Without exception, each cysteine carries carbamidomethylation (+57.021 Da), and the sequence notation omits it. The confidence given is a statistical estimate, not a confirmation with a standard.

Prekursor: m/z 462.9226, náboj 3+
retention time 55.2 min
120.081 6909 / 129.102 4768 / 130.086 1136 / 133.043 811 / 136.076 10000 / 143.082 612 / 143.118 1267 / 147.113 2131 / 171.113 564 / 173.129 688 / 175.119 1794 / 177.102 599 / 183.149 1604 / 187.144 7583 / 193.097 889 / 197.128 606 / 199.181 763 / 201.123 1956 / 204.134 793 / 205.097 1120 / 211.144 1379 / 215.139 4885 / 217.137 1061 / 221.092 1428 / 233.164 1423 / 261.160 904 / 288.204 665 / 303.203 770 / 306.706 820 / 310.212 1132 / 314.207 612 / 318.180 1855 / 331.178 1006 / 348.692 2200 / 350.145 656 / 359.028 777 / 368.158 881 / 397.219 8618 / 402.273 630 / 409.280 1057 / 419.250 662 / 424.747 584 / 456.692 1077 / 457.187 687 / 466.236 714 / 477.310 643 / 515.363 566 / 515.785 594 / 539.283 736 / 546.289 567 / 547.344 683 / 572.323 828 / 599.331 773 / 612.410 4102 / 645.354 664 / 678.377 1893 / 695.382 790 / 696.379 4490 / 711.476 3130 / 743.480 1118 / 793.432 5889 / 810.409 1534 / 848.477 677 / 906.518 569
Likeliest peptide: YGFLLPPSHISR - confident, 99%
Chemical formula: C66H99N17O16; Precursor error: +0.3 ppm; Matched intensity: 50%; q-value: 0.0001; Protein match: Carboxypeptidase B2 (plasma) (cpb2, A0A8C4NRF0); Position in protein: 392-403; Species: Dicentrarchus labrax; Precursor neutral mass: 1385.746 Da; Order taken from the database: Y1-G2, S8-S11
Peak labels:
y1 175.119
y5 599.331
y6 696.379
y6++ 348.692
y7 793.432
y7++ 397.219
y8 906.518
b2 221.092
b3 368.158
b3-H2O 350.145
a2 193.097
int(IS-CO) 173.129
int(GF-CO) 177.102
int(LP-CO) 183.149
int(IS) 201.123
int(GF) 205.097
int(LP) 211.144
int(FL-CO) 233.164
int(FL) 261.160
int(GFL) 318.180
imm. F 120.081
imm. Y 136.076

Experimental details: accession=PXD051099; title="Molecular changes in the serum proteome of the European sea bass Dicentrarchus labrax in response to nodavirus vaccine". Origin (species): Dicentrarchus labrax. Conditions of this sample: material: blood serum. Proteins were proteolysed with trypsin. These spectra were measured on Orbitrap Exploris 480.